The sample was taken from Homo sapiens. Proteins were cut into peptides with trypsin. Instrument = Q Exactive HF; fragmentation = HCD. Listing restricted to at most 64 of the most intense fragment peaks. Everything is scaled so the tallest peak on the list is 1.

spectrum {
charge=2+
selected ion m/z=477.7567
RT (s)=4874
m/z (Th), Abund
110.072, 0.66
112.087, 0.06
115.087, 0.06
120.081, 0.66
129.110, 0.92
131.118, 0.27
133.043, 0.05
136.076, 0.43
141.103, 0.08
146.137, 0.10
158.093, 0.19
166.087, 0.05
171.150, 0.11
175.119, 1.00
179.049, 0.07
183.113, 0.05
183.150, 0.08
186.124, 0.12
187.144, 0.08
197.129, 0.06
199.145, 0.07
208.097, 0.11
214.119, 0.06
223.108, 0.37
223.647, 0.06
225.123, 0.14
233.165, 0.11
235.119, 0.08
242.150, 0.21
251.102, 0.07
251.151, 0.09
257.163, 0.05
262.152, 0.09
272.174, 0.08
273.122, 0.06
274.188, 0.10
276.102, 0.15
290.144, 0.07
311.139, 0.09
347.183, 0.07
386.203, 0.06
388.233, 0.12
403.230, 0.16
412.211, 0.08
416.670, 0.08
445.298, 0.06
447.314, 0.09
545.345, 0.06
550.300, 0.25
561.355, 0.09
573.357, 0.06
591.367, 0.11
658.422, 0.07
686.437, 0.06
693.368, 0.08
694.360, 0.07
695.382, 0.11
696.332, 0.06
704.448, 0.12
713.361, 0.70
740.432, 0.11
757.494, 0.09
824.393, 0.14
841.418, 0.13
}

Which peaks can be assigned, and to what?
175.119: y1
290.144: y2
403.230: y3
550.300: y4
713.361: y5
841.418: y6
242.150: b2
158.093: y1-NH3
273.122: y2-NH3
386.203: y3-NH3
696.332: y5-NH3
824.393: y6-NH3
412.211: y6-H2O++
225.123: b2-NH3
311.139: YF internal
112.087: R-NH3 immonium
120.081: F immonium
136.076: Y immonium

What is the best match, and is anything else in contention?
IQYFLDR, probability 98%